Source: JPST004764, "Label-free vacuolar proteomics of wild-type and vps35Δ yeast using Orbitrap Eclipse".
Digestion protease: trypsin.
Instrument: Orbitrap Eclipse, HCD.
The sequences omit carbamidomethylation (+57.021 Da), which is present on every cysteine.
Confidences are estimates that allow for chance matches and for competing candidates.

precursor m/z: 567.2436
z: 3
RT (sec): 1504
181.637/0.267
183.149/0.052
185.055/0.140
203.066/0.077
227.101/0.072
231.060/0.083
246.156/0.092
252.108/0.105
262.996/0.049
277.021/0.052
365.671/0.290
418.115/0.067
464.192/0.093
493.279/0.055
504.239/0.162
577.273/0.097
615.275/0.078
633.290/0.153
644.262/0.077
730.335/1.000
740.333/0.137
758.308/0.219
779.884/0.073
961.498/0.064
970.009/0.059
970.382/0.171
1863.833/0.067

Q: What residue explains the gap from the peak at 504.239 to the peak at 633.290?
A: Observed difference: 129.051. Matching residue: glutamate (E). Residue mass: 129.043.

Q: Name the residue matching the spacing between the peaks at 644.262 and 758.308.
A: For a gap of 114.046, the match is asparagine (N), with residue mass 114.043.

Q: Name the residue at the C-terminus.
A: R = arginine.

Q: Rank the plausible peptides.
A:
1. DDYLHNPDPEEEAR, very strong

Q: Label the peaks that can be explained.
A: 203.066 a2, 227.101 internal PE, 231.060 b2, 246.156 y2, 252.108 internal HN, 365.671 y6^2, 504.239 y4, 615.275 y5-18, 633.290 y5, 644.262 b5, 730.335 y6, 758.308 b6, 970.382 b8

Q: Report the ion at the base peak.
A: That peak, m/z 730.335, is y6: the last 6 residues (PEEEAR), charge 1+.

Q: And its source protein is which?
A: Beta-glucan synthesis-associated protein KRE6 (KRE6, P32486), residues 219 to 232.